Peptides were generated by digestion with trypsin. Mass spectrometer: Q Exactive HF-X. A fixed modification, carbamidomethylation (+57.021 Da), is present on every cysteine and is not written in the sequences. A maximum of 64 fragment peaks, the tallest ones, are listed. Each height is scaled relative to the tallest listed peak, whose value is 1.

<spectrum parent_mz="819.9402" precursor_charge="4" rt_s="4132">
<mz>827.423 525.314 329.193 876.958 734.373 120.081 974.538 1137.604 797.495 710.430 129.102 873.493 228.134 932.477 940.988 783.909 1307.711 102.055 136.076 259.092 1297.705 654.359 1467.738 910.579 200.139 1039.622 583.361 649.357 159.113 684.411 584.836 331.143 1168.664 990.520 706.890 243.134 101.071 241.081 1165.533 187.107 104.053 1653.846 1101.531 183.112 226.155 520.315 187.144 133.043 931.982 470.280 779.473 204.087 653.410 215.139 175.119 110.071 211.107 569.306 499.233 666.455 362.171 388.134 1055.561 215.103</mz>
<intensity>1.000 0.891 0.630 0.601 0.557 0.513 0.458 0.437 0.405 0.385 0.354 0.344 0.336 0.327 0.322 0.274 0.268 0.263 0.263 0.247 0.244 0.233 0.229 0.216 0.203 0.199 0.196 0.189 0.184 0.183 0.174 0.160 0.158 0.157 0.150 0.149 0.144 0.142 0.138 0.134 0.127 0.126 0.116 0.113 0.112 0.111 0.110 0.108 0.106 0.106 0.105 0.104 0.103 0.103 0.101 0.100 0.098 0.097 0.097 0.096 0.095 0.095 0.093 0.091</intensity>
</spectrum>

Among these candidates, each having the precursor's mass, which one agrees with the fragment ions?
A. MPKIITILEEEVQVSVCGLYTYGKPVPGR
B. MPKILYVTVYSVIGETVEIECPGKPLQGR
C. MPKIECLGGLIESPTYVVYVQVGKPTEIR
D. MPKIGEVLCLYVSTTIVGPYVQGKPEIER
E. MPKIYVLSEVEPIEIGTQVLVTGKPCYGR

A, that is, MPKIITILEEEVQVSVCGLYTYGKPVPGR. Count the b and y ions that match: 30 for A, 3 for B, 2 for C, 2 for D and 2 for E.

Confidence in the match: 0.99
Fragment assignments: imm. Q 101.071; imm. E 102.055; imm. M 104.053; imm. C(cam) 133.043; imm. Y 136.076; internal-VS-CO 159.113; y1 175.119; internal-VS 187.107; internal-IT-CO 187.144; internal-VQ-CO 200.139; internal-IT 215.139; internal-PK 226.155; internal-VQ 228.134; internal-EE-H2O 241.081; internal-LE 243.134; internal-EE 259.092; y3 329.193; internal-CGL 331.143; internal-EEE 388.134; b4 470.280; b9++ 520.315; y5 525.314; y10++ 569.306; b5 583.361; b10++ 584.836; b11++ 649.357; y6 653.410; y12++ 654.359; internal-PKIITI 666.455; b6 684.411; y7 710.430; y13++ 734.373; y14++ 783.909; b7 797.495; y15++ 827.423; y8 873.493; y16++ 876.958; b8 910.579; y17-H2O++ 931.982; y17-NH3++ 932.477; y17++ 940.988; y9 974.538; y18++ 990.520; b9 1039.622; y10 1137.604; b10 1168.664; b11 1297.705; y12 1307.711; y13 1467.738; y15 1653.846